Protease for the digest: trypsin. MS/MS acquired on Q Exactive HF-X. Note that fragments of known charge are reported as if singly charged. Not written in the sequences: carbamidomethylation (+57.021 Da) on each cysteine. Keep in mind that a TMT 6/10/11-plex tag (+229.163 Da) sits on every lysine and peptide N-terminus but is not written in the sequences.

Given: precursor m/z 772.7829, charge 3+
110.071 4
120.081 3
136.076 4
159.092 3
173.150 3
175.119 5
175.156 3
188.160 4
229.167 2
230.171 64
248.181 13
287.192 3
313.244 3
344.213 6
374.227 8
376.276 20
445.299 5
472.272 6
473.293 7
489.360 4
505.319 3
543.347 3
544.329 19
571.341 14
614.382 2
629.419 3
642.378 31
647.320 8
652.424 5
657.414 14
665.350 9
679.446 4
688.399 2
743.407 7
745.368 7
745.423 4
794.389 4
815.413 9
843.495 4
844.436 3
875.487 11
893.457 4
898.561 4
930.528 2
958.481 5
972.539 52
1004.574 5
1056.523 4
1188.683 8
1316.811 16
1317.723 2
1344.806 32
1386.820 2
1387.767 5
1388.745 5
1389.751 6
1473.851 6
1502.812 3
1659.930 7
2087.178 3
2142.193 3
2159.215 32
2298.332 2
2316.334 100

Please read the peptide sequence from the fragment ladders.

For the precursor at m/z 772.7829 in charge state 3+, the neutral mass is 2315.327 Da.

Starting from water plus a proton (19.018), the y series reads from the C-terminus:
y1 376.276: +357.258 = K(+229.16)
y2 505.319: +129.043 = E
y3 665.350: +160.031 = C(+57.02)
y5 875.487: +210.137 = a mass that would fit L/I + P
y6 972.539: +97.052 = P
y8 1386.820: +414.281 = a mass that would fit G + K(+229.16)
y9 1473.851: +87.031 = S
y10 1659.930: +186.079 = W
MH+ minus the last y ion: 656.40 = a gap (residues unknown)

b series from the N-terminal end, starting value H+ (1.007):
b1 287.192: +286.185 = G with the terminal +229.16
b2 374.227: +87.035 = S
b3 473.293: +99.066 = V
b4 544.329: +71.036 = A
b5 657.414: +113.085 = L/I
b6 843.495: +186.081 = W
b7 930.528: +87.033 = S
b9 1344.806: +414.278 = a mass that would fit G + K(+229.16)

Partial sequence: GSVALWS[414.278 Da]P[210.137 Da]CEK. Read L as L or I.

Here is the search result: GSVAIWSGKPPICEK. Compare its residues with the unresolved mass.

GK[+229.1629] weighs 414.279, for the gap of 414.278.
PI weighs 210.137, for the gap of 210.137.
The peptide's calculated mass is 2315.328 Da.

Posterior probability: 0.99
What each peak is: 159.092 -> imm. W, 230.171 -> intact tag, 287.192 -> b1, 374.227 -> b2, 376.276 -> y1, 445.299 -> a3, 473.293 -> b3, 505.319 -> y2, 544.329 -> b4, 629.419 -> a5, 657.414 -> b5, 665.350 -> y3, 688.399 -> internal-WSGK, 843.495 -> b6, 875.487 -> y5, 930.528 -> b7, 972.539 -> y6, 1316.811 -> a9, 1344.806 -> b9, 1386.820 -> y8, 1473.851 -> y9, 1659.930 -> y10, 2316.334 -> precursor